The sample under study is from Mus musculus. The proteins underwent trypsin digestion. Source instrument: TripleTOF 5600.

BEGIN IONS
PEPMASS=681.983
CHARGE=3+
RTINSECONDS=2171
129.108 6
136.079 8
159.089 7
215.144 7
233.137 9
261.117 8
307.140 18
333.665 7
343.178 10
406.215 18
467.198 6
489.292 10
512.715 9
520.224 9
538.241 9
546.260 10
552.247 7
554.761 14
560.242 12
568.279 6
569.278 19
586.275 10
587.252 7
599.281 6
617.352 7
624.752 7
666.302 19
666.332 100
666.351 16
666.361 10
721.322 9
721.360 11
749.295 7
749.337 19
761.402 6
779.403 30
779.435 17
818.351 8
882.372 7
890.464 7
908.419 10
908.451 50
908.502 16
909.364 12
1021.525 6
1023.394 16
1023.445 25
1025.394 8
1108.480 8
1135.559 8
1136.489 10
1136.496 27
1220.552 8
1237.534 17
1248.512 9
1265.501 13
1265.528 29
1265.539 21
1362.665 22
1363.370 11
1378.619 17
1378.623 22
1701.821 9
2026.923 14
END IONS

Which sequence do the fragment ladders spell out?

Precursor record: m/z 681.983 | charge 3+ | neutral mass 2042.927 Da.

Here is the y series, read from the C-terminus and starting from water plus a proton (19.018):
y2 307.140: +288.122 = a mass that would fit C(+57.02) + K
y3 406.215: +99.075 = V
y4 569.278: +163.063 = Y
y5 666.332: +97.054 = P
y6 779.403: +113.071 = L/I
y7 908.451: +129.048 = E
y8 1021.525: +113.074 = L/I
y9 1135.559: +114.034 = N
Whole peptide (MH+) minus the last y ion: 908.38 = a gap, left open

In the b series, reading runs from the N-terminus and begins at a proton (1.007):
b ion 586.275: +585.268 = a gap, left open
b ion 749.337: +163.062 = Y
b ion 909.364: +160.027 = C(+57.02)
b ion 1023.394: +114.030 = N
b ion 1136.496: +113.102 = L/I
b ion 1265.539: +129.043 = E
b ion 1378.619: +113.080 = L/I

So far the sequence reads <585.268>YC(+57.02)NLELPYV<288.122>, with masses in place of the unread parts. Any L could be I.

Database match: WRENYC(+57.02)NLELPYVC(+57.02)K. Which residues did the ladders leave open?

- WREN: calculated 585.266, observed 585.268
- C(+57.02)K: calculated 288.126, observed 288.122
The peptide's calculated mass is 2042.934 Da.

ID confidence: very high, 99%
Ions assigned:
* 159.089 = immonium W
* 307.140 = y2
* 333.665 = y5^2
* 406.215 = y3
* 520.224 = PYVC(+57.02) internal
* 552.247 = y4-NH3
* 560.242 = b8-NH3^2
* 569.278 = y4
* 586.275 = b4
* 624.752 = b9-NH3^2
* 666.332 = y5
* 721.322 = y11-NH3^2
* 749.337 = b5
* 779.403 = y6
* 908.451 = y7
* 909.364 = b6
* 1021.525 = y8
* 1023.394 = b7
* 1135.559 = y9
* 1136.496 = b8
* 1237.534 = a9
* 1248.512 = b9-NH3
* 1265.539 = b9
* 1378.619 = b10